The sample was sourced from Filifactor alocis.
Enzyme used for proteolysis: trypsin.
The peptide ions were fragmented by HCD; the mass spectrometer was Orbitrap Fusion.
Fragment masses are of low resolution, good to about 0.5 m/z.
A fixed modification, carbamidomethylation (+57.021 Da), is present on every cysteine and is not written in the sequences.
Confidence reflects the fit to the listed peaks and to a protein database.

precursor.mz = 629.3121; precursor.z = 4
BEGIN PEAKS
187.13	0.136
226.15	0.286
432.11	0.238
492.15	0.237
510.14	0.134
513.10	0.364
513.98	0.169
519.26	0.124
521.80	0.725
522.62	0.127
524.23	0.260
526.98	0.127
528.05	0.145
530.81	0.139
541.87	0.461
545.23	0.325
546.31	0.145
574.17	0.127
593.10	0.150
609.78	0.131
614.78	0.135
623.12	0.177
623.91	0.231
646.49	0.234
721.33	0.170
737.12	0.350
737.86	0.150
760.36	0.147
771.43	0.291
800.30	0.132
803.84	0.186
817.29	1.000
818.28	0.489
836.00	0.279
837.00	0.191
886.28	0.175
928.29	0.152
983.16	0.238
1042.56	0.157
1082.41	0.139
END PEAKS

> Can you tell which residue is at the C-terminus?
R, that is, arginine.

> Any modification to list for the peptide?
No.

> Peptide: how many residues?
The peptide has 21 residues.

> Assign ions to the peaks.
y3 +QER = 432.11, y4 +I = 545.23, y5 +T = 646.49, y6 +N = 760.36, y7 +G = 817.29, y9 +PQ = 1042.56, y9(2+) = 521.80, b4 = 524.23, b8(2+) = 492.15, b9 +V = 1082.41, b9(2+) = 541.87, b10(2+) +Y = 623.12, b12(2+) +LN = 737.12, b19(3+) = 737.86, y7-NH3 = 800.30, y8-NH3 = 928.29, y4 M+1 = 546.31, y7 M+1 = 818.28

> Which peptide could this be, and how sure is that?
- HKEETTEQVYLNPQGNTIQER: 99%

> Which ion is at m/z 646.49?
The ion observed at m/z 646.49 is y5. It represents the last 5 residues (TIQER), charge 1+.

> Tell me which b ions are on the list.
b4, b8, b9, b10, b12 and b19.

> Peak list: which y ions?
y3, y4, y5, y6, y7 and y9.

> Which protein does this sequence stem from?
Lipoprotein (HMPREF0389_01111, D6GQY3), residues 26 to 46.